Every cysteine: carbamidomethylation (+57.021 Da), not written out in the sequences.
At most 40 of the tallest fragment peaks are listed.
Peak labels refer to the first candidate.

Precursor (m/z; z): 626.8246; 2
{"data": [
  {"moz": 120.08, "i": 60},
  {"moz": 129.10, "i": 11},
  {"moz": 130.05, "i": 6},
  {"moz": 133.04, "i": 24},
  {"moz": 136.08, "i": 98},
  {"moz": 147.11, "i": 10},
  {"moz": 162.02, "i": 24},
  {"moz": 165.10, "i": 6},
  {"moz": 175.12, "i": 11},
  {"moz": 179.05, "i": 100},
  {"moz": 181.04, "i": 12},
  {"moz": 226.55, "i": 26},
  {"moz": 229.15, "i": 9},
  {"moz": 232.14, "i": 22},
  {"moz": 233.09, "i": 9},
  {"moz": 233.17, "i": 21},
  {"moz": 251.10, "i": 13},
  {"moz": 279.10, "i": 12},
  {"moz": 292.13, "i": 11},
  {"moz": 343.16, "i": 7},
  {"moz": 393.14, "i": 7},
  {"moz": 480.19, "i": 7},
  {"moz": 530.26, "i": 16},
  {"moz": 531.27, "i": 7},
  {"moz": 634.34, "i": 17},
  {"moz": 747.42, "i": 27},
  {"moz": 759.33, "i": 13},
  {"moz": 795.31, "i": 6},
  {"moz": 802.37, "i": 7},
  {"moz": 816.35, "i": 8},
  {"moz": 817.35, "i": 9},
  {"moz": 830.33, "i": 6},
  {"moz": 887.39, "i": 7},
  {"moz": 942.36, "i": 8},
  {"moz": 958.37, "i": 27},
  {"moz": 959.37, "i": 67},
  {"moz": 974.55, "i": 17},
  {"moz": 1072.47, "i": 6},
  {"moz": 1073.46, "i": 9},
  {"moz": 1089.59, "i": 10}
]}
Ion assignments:
  129.10 y1-H2O
  136.08 imm. Y
  147.11 y1
  229.15 y2-NH3
  251.10 a2
  279.10 b2
  343.16 int(DGGI)
  393.14 b4
  634.34 y6
  747.42 y7
  974.55 y10
  1089.59 y11
Peptide candidates:
1) YDGGIISSDVVK (confidence 99%)
PTMs: none
Precursor error: -0.0 ppm
Share of listed intensity explained: 31%
Bonds covered: 6 of 11
From protein: DUF1722 domain-containing protein (CBS1_05720, A0ABX5QSY3)
Protein positions: 24-35
Observed mass: 1251.635 Da

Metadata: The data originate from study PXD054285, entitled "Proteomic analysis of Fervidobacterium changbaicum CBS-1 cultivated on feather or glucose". organism=Fervidobacterium changbaicum. Sample details: strain: CBS-1; genome: CP026721. Enzyme used for proteolysis: trypsin. Run on Orbitrap Exploris 480.